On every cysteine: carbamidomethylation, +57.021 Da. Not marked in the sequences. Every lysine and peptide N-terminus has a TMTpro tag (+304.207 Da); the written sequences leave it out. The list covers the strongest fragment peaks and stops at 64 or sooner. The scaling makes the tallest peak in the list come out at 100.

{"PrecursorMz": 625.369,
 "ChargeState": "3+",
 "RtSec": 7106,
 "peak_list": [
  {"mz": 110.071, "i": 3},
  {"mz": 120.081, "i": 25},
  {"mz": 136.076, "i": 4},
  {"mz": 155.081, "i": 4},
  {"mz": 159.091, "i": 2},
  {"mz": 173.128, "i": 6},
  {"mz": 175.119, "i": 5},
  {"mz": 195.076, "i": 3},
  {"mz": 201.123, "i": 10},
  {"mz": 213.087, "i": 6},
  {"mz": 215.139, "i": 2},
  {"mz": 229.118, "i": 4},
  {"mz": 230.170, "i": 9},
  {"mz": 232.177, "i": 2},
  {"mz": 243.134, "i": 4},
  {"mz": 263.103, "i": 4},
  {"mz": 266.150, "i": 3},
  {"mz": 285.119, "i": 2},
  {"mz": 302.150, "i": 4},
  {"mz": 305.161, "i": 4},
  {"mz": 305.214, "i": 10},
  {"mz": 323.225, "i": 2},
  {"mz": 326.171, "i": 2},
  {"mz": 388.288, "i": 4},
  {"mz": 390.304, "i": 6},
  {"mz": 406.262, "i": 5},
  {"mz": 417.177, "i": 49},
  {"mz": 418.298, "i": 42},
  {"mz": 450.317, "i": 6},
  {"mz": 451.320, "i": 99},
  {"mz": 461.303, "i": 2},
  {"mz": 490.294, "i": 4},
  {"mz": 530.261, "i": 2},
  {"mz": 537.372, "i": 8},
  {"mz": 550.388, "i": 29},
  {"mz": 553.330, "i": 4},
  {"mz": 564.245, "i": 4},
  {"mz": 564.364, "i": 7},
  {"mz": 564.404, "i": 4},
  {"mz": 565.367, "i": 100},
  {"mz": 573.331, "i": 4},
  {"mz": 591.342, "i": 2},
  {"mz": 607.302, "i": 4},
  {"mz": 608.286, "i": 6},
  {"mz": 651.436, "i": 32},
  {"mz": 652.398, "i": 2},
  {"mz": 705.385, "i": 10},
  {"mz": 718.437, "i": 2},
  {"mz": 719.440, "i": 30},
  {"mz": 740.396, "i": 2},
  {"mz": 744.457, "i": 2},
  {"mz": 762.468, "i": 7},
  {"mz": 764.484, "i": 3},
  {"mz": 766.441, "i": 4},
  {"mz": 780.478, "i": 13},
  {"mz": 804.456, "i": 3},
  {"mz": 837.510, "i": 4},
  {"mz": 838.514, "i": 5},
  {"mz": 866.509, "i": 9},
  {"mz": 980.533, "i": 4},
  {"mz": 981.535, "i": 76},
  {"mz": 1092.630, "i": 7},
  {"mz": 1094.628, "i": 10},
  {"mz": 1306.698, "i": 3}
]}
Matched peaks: y1 +K = 451.320, y2 +V = 550.388, y3 +T = 651.436, y4 +E = 780.478, b1 +L = 418.298, b2 +F = 565.367, b4 +PG = 719.440, b5 +F = 866.509, b6 +D = 981.535, b7 +L = 1094.628, y4-H2O = 762.468, b9-H2O = 1306.698, a1 = 390.304, a2 = 537.372, a5 = 838.514, PG internal = 155.081, TV-CO internal = 173.128, TV internal = 201.123, LE-CO internal = 215.139, DL internal = 229.118, LE internal = 243.134, FD internal = 263.103, FPG internal = 302.150, PGFD internal = 417.177, PGFDL internal = 530.261, F immonium = 120.081, intact tag = 305.214
Call: LFPGFDLETVK, 0.99
Mods: only the fixed ones | Elemental formula: C77[13C]14H142N14[15N]4O23 | Theoretical neutral mass: 1873.0846 Da | Bonds covered: 9 of 10 | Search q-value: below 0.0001 | Protein match: Asparagine synthetase [glutamine-hydrolyzing] (Asns, Q61024) | Location: 222-232 | Species: Mus musculus | Neutral mass: 1873.085 Da | Order not fixed by the main ion series: P3-G4

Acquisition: The biological material was derived from Mus musculus. Sample conditions: material: chondrocytes; extract: total protein (unenriched); fraction: 05. The proteins underwent trypsin digestion. Run on Orbitrap Fusion Lumos.